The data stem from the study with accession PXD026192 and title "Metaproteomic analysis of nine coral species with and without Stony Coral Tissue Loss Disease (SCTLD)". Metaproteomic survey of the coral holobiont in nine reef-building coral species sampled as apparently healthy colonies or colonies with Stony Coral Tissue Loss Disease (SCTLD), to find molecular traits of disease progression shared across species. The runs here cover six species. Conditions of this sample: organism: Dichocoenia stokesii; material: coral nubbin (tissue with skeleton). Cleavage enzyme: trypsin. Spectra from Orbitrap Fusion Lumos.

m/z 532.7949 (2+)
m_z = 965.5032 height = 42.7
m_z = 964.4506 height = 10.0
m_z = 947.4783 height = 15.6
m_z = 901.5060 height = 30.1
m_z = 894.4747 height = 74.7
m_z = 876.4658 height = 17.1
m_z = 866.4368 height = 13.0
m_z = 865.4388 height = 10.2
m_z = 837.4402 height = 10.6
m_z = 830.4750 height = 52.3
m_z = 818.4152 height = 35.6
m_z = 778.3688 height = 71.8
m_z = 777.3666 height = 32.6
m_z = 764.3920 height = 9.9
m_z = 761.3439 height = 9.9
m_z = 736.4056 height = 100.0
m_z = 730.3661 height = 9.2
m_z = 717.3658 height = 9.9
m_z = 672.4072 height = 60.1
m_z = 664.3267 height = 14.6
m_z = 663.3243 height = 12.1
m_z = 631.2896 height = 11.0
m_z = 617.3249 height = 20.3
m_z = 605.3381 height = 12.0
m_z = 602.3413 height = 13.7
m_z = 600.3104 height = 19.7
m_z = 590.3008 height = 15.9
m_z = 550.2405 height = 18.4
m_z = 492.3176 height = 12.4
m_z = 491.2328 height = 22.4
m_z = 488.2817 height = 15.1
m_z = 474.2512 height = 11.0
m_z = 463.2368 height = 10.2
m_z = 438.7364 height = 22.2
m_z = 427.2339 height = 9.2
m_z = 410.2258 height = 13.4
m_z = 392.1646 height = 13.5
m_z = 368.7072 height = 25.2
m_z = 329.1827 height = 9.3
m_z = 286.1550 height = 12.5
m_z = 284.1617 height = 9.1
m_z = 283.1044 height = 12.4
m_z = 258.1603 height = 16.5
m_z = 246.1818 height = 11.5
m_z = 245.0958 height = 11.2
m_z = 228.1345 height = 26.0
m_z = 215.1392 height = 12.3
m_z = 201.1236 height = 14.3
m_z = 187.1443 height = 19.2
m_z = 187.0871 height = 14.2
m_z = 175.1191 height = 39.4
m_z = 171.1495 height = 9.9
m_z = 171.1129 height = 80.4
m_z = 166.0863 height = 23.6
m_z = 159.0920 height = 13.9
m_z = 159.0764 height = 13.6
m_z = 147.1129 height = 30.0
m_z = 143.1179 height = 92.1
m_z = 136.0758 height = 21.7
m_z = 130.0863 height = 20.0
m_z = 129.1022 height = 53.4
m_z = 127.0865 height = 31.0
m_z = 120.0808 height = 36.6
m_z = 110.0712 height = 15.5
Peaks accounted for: y6 736.4056, a2 143.1179, b2 171.1129, y8 894.4747, y6-CH4SO 672.4072, y1-H2O 129.1022, y8-CH4SO 830.4750, immonium F 120.0808, y1 147.1129, b3 228.1345, y6^2 368.7072, int. PM[Oxidation]FV 491.2328, y8-H2O^2 438.7364, y1-NH3 130.0863, y8-H2O 876.4658, int. PM[Oxidation]FVV 590.3008, int. GT 159.0764, int. PM[Oxidation]F 392.1646, y7-H2O^2 410.2258, y4 492.3176, y2 246.1818, int. PM[Oxidation] 245.0958, y9-H2O^2 474.2512, b4 329.1827
Proposed peptide: VAGTPM[Oxidation]FVVK
Match confidence: 98%
Mods: oxidation on M6
Elemental formula: C49H81N11O13S
Bonds covered: 6 of 9
Order not fixed by the main ion series: V1-A2, P5-M6, F7-V8